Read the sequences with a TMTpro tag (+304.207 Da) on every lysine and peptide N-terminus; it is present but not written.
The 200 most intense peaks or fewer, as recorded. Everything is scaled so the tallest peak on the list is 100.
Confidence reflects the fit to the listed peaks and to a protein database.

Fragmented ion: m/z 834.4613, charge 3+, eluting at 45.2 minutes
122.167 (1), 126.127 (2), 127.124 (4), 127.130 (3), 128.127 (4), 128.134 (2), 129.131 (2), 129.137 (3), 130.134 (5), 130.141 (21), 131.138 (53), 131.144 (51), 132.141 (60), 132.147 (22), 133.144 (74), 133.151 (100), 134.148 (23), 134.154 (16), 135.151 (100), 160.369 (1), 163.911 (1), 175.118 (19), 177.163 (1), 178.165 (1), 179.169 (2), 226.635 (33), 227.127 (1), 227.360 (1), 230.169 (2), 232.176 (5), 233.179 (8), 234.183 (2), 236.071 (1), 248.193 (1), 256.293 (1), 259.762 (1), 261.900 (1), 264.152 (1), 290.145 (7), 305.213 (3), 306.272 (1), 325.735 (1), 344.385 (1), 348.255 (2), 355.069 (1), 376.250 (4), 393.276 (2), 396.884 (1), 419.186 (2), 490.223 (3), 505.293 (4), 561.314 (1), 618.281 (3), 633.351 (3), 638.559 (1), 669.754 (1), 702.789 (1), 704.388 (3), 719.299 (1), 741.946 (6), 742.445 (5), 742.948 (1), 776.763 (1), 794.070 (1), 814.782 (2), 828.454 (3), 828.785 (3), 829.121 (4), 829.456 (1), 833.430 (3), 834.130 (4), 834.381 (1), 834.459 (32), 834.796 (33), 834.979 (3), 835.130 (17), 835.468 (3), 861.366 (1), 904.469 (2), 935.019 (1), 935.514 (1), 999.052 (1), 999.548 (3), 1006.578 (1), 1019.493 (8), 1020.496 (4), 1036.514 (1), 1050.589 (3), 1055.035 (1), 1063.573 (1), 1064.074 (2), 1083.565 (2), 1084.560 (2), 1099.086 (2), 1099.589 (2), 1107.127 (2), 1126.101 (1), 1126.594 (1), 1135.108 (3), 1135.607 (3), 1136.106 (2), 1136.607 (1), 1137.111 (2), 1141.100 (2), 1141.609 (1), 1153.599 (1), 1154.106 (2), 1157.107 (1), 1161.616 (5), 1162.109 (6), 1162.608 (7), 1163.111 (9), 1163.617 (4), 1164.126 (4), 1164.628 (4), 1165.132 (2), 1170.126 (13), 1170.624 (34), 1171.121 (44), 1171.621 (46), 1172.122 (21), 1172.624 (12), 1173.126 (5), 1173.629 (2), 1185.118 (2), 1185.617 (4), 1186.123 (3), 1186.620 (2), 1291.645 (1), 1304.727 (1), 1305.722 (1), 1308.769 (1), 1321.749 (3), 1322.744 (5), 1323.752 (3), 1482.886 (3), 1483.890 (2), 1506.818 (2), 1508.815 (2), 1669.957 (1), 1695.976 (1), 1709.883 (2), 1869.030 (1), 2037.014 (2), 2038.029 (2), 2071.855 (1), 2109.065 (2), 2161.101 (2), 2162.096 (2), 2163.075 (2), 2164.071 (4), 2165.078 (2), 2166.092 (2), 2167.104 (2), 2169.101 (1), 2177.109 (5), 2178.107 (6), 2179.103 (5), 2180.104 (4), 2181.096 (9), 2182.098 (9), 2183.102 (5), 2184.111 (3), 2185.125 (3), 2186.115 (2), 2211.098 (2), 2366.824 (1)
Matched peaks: reporter = 135.151; reporter = 133.151; reporter = 133.144; reporter = 132.141; reporter = 131.138; reporter = 131.144; precursor+++ iso1 = 834.796; precursor+++ = 834.459; reporter = 134.148; reporter = 132.147; reporter = 130.141; y1 = 175.118; precursor+++ iso2 = 835.130; reporter = 134.154; b7 = 1019.493; y2 = 290.145; y7++ = 741.946; y7++ iso1 = 742.445; reporter = 130.134; b1 = 376.250; b2 = 505.293; reporter = 128.127; reporter = 127.124; precursor-H2O+++ iso2 = 829.121; b7 iso1 = 1020.496; precursor+++ iso3 = 835.468; b3 = 633.351; intact tag = 305.213; precursor-H2O+++ iso1 = 828.785; y4 = 490.223; b4 = 704.388; y5 = 618.281; y7 = 1482.886; reporter = 127.130; reporter = 129.137; y6 = 1050.589; precursor-H2O+++ = 828.454; b6 = 904.469; a1 = 348.255; reporter = 128.134; reporter = 129.131; reporter = 126.127; y3 = 419.186; y7 iso1 = 1483.890; y13++ iso1 = 1064.074; y11++ iso1 = 935.514; y13++ = 1063.573; y7++ iso2 = 742.948; y11 = 1869.030; precursor-H2O+++ iso3 = 829.456; y11++ = 935.019; y12++ = 999.052; b10++ = 1006.578
Ranked matches:
* AEQAEADKKQAEDR: firm, 99%
Modifications: only the fixed ones; Formula: C87[13C]21H180N24[15N]6O36; Matched intensity: 62%; Bonds covered: 12 of 13; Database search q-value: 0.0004; Organism: Mus musculus

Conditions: The sample originates from Mus musculus. Tissue fractions run on short gels, in-gel trypsin digestion, 18-plex TMT labelling, basic pH reverse phase fractionation, nano C18 LC-MS/MS (90 min gradient) on Orbitrap Exploris 480, data-dependent HCD. Conditions of this sample: run type: fraction series; material: soleus muscle; fraction: 54. The digestion used trypsin. The peptide ions were fragmented by HCD; the mass spectrometer was Orbitrap Exploris 480.